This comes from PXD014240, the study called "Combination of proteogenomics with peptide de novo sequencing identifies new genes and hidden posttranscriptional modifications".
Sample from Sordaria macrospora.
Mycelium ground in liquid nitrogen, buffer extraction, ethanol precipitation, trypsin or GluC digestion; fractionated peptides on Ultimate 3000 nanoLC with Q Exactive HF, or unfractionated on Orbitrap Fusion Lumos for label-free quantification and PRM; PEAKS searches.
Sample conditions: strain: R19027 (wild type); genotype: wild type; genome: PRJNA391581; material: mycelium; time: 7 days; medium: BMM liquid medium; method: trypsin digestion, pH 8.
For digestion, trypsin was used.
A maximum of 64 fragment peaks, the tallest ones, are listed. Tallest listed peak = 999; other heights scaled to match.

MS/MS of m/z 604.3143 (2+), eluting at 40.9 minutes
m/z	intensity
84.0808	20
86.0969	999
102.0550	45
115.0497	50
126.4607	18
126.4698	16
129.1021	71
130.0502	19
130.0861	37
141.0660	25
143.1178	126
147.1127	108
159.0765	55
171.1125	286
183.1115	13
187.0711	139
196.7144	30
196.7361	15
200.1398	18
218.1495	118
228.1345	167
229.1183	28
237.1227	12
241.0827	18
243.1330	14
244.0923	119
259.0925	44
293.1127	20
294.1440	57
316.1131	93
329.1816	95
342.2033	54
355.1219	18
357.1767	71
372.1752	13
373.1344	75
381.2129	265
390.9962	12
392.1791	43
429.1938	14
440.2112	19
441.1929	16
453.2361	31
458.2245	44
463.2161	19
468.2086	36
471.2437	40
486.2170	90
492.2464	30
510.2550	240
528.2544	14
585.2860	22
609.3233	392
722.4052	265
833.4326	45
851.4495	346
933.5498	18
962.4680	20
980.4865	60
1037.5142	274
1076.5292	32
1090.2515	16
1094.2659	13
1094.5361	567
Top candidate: LGGEEIVEYAK - almost certain
Calculated mass: 1206.6132 Da
Precursor mass error: +0.7 ppm
Bonds covered: 10 of 10
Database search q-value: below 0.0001
Taxon: Sordaria macrospora
Residues the ladder does not order: none
Interpreted peaks: imm(K-NH3) = 84.0808; imm(L/I) = 86.0969; imm(E) = 102.0550; int GG = 115.0497; y(1)-H2O = 129.1021; y(1)-NH3 = 130.0861; a(2) = 143.1178; y(1) = 147.1127; int GE-CO = 159.0765; b(2) = 171.1125; int GE = 187.0711; a(3) = 200.1398; y(2) = 218.1495; b(3) = 228.1345; int VE = 229.1183; int EE-H2O = 241.0827; int EI = 243.1330; int GGE = 244.0923; int EE = 259.0925; int EY = 293.1127; int GEE = 316.1131; a(4) = 329.1816; int EIV = 342.2033; b(4) = 357.1767; int EEI = 372.1752; int GGEE = 373.1344; y(3) = 381.2129; int VEY = 392.1791; int GEEI = 429.1938; a(5) = 458.2245; int VEYA = 463.2161; b(5)-H2O = 468.2086; int EEIV = 471.2437; b(5) = 486.2170; y(4)-H2O = 492.2464; y(4) = 510.2550; y(5) = 609.3233; y(6) = 722.4052; y(7)-H2O = 833.4326; y(7) = 851.4495; y(8) = 980.4865; y(9) = 1037.5142; y(10)-H2O = 1076.5292; y(10) = 1094.5361